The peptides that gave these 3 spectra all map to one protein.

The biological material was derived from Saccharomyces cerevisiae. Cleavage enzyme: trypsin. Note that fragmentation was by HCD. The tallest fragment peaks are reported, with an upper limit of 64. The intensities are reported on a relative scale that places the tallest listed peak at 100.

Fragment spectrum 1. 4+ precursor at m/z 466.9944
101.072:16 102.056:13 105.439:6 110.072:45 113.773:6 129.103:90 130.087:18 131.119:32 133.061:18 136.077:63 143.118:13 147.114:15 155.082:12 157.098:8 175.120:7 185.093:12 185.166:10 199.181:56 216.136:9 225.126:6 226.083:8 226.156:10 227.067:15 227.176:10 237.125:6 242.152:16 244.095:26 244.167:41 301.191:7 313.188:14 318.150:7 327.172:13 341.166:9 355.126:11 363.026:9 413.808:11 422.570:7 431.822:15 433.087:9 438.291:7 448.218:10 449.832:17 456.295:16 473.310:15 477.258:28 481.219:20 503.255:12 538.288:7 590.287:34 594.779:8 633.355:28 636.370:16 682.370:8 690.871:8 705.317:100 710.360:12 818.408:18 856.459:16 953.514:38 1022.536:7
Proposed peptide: LQDQDPSKPGYYTKPK - very strong
Ion assignments:
101.072 16 Q immonium
102.056 13 ?
105.439 6 ?
110.072 45 ?
113.773 6 ?
129.103 90 y1-H2O
130.087 18 y1-NH3
131.119 32 ?
133.061 18 ?
136.077 63 Y immonium
143.118 13 ?
147.114 15 y1
155.082 12 ?
157.098 8 ?
175.120 7 ?
185.093 12 ?
185.166 10 ?
199.181 56 ?
216.136 9 ?
225.126 6 b2-NH3
226.083 8 ?
226.156 10 y2-H2O
227.067 15 ?
227.176 10 ?
237.125 6 ?
242.152 16 b2
244.095 26 ?
244.167 41 y2
301.191 7 ?
313.188 14 internal-PSK
318.150 7 ?
327.172 13 ?
341.166 9 ?
355.126 11 ?
363.026 9 ?
413.808 11 ?
422.570 7 y11^3
431.822 15 ?
433.087 9 ?
438.291 7 ?
448.218 10 b8-NH3^2
449.832 17 ?
456.295 16 ?
473.310 15 y4
477.258 28 y8^2
481.219 20 ?
503.255 12 ?
538.288 7 ?
590.287 34 ?
594.779 8 ?
633.355 28 y11^2
636.370 16 y5
682.370 8 ?
690.871 8 y12^2
705.317 100 ?
710.360 12 ?
818.408 18 ?
856.459 16 y7
953.514 38 y8
1022.536 7 ?

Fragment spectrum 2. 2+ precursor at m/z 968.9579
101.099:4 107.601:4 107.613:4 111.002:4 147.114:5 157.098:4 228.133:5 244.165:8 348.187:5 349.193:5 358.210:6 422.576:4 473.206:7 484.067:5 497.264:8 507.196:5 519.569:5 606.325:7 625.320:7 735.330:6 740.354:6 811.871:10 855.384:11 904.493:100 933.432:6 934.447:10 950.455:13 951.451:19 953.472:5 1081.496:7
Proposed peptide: INSPSEEVM[Oxidation]QEAFTNPK - very strong
Ion assignments:
101.099 4 ?
107.601 4 ?
107.613 4 ?
111.002 4 ?
147.114 5 y1
157.098 4 ?
228.133 5 b2
244.165 8 y2
348.187 5 ?
349.193 5 ?
358.210 6 y3
422.576 4 ?
473.206 7 ?
484.067 5 ?
497.264 8 ?
507.196 5 ?
519.569 5 ?
606.325 7 y5
625.320 7 ?
735.330 6 ?
740.354 6 ?
811.871 10 y14^2
855.384 11 y15^2
904.493 100 ?
933.432 6 ?
934.447 10 y8
950.455 13 ?
951.451 19 ?
953.472 5 ?
1081.496 7 y9

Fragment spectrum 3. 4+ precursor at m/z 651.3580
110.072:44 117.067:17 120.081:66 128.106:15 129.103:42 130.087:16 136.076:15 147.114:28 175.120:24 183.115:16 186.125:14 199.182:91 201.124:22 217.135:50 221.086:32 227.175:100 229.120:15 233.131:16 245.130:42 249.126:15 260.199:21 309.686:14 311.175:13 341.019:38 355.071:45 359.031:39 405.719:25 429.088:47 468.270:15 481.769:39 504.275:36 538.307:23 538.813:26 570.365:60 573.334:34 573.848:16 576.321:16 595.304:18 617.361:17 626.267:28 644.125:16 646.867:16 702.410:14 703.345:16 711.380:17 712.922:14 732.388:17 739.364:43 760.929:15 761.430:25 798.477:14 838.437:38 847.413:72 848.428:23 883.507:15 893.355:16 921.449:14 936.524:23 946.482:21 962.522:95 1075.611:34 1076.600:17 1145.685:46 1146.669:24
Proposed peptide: GSNVMHIVPFVEFPLHLDPNVLK - very strong
Ion assignments:
110.072 44 H immonium
117.067 17 a2
120.081 66 F immonium
128.106 15 ?
129.103 42 y1-H2O
130.087 16 y1-NH3
136.076 15 ?
147.114 28 y1
175.120 24 ?
183.115 16 ?
186.125 14 ?
199.182 91 ?
201.124 22 ?
217.135 50 ?
221.086 32 ?
227.175 100 ?
229.120 15 ?
233.131 16 ?
245.130 42 ?
249.126 15 ?
260.199 21 y2
309.686 14 ?
311.175 13 internal-PNV
341.019 38 ?
355.071 45 ?
359.031 39 ?
405.719 25 ?
429.088 47 ?
468.270 15 y8^2
481.769 39 ?
504.275 36 ?
538.307 23 ?
538.813 26 ?
570.365 60 y5
573.334 34 y10^2
573.848 16 ?
576.321 16 internal-PLHLD
595.304 18 ?
617.361 17 ?
626.267 28 b6
644.125 16 ?
646.867 16 y11^2
702.410 14 ?
703.345 16 ?
711.380 17 y12^2
712.922 14 ?
732.388 17 ?
739.364 43 b7
760.929 15 y13^2
761.430 25 y13^2 13C
798.477 14 y7
838.437 38 b8
847.413 72 ?
848.428 23 ?
883.507 15 ?
893.355 16 ?
921.449 14 ?
936.524 23 ?
946.482 21 ?
962.522 95 ?
1075.611 34 ?
1076.600 17 ?
1145.685 46 y10
1146.669 24 ?

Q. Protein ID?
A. Genetic interactor of prohibitins 3, mitochondrial (GEP3, Q08622).

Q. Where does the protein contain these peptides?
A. LQDQDPSKPGYYTKPK (31-46), GSNVMHIVPFVEFPLHLDPNVLK (126-148), INSPSEEVMQEAFTNPK (250-266).

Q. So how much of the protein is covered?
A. They cover 56 of 556 residues (10%).